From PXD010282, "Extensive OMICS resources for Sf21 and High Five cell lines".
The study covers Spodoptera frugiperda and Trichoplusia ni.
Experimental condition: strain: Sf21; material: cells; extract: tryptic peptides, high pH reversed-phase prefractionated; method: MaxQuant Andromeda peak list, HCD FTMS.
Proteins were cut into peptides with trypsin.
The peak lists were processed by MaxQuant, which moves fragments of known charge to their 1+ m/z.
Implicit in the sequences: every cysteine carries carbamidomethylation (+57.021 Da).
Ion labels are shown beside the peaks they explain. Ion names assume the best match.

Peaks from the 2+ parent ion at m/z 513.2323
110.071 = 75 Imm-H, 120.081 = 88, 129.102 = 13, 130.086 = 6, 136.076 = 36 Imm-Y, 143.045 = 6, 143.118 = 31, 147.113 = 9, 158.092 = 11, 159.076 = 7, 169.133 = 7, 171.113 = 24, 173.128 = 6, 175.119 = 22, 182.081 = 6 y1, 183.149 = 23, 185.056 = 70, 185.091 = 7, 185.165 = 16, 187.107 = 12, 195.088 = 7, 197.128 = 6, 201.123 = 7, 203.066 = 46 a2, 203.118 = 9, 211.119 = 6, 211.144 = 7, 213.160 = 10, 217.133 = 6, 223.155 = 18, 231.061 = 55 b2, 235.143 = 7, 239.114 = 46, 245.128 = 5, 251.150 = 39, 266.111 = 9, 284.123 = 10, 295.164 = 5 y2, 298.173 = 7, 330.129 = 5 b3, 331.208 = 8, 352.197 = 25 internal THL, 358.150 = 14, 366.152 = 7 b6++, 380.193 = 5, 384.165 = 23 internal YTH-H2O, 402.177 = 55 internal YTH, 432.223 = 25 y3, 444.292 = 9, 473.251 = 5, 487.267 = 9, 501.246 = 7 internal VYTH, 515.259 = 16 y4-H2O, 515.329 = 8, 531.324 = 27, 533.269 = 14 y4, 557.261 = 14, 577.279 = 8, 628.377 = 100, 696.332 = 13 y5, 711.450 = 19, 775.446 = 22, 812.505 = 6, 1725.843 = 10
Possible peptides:
#1 DDVYTHLY - 0.90
PTMs: none; Chemical formula: C47H64N10O16; Calculated mass: 1024.4502 Da; Explained intensity: 33%; Cleavages seen: 6 of 7; Order not shown by the fragments: none